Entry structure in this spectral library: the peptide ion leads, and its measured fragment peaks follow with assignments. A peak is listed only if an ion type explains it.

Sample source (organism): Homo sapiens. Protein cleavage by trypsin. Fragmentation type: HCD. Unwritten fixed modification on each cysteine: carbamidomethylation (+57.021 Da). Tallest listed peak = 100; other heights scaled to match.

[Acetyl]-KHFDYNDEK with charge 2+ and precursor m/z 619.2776
308.171 <100> [b2]
930.386 <59> [y7]
276.156 <37> [y2]
534.223 <34> [y8++]
258.144 <26> [y2-H2O]
962.398 <23> [b7]
129.102 <18> [y1-H2O]
668.286 <11> [y5]
570.270 <11> [b4]
1067.433 <10> [y8]
147.112 <10> [y1]
130.086 <7> [y1-NH3]
783.312 <6> [y6]
280.176 <6> [a2]
525.223 <5> [y8-H2O++]
110.071 <5> [immonium H]
136.075 <5> [immonium Y]
Confidence in the match: 95%

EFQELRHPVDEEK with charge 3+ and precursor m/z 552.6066
546.602 <100> [parent-H2O+++]
358.677 <48> [y6++]
681.830 <48> [b11-H2O++]
716.344 <44> [y6]
690.348 <43> [y11++]
249.123 <39> [a2]
617.308 <38> [b10-H2O++]
626.313 <34> [b10++]
129.102 <33> [y1-H2O]
147.113 <30> [y1]
922.458 <28> [b7-H2O]
258.145 <27> [y2-H2O]
276.156 <25> [y2]
561.798 <24> [y9++]
940.463 <20> [b7]
785.393 <20> [b6-H2O]
746.344 <19> [b12-H2O++]
520.224 <19> [y4]
763.884 <18> [y12++]
120.081 <16> [immonium F]
619.292 <15> [y5]
803.405 <15> [b6]
755.352 <14> [b12++]
110.072 <14> [immonium H]
441.198 <13> [int PVDE]
312.155 <13> [int PVD]
130.086 <8> [y1-NH3]
461.728 <8> [b7-H2O++]
681.343 <8> [y11-H2O++]
259.107 <7> [b2-H2O]
387.166 <7> [b3-H2O]
405.198 <6> [y3]
169.134 <6> [int PV-CO]
197.128 <5> [int PV]
Confidence in the match: 99%

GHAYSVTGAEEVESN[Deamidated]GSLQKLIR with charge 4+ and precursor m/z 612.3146
136.076 <100> [immonium Y]
102.055 <38> [immonium E]
110.072 <35> [immonium H]
175.119 <33> [y1]
558.822 <25> [y10++]
515.309 <23> [y9++]
288.202 <21> [y2]
266.125 <17> [b3]
614.341 <17> [y11-H2O++]
457.793 <17> [y8++]
195.089 <16> [b2]
1029.604 <14> [y9]
529.382 <14> [y4]
1116.635 <14> [y10]
101.071 <13> [immonium Q]
844.392 <13> [b9]
773.355 <13> [b8]
657.439 <12> [y5]
401.285 <12> [y3]
623.844 <12> [y11++ isotope]
623.346 <11> [y11++]
914.588 <11> [y8]
516.222 <10> [b5]
672.876 <9> [y12++]
Confidence in the match: 99%

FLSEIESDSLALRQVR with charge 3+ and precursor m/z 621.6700
801.924 <100> [y14++]
120.081 <51> [immonium F]
233.164 <45> [a2]
471.795 <31> [y8++]
693.887 <26> [y12++]
637.346 <22> [y11++]
572.824 <17> [y10++]
261.159 <14> [b2]
758.409 <11> [y13++]
858.465 <9> [y15++]
175.119 <8> [y1]
217.082 <8> [int SE]
792.916 <5> [y14-H2O++]
725.442 <4> [y6-NH3]
330.164 <4> [int LSE]
189.087 <3> [int SE-CO]
1127.608 <3> [y10-NH3]
1256.662 <3> [y11-NH3]
749.398 <3> [y13-H2O++]
215.139 <3> [int EI-CO]
348.191 <2> [b3]
654.402 <2> [y5-NH3]
312.154 <2> [int LSE-H2O]
628.841 <2> [y11-H2O++ isotope]
925.556 <2> [y8-NH3]
529.305 <2> [y9++]
628.341 <2> [y11-H2O++]
243.134 <2> [int EI]
541.324 <2> [y4-NH3]
402.245 <2> [y3]
838.523 <2> [y7-NH3]
199.071 <2> [int SE-H2O]
1040.590 <2> [y9-NH3]
201.123 <1> [int LS]
Confidence in the match: 99%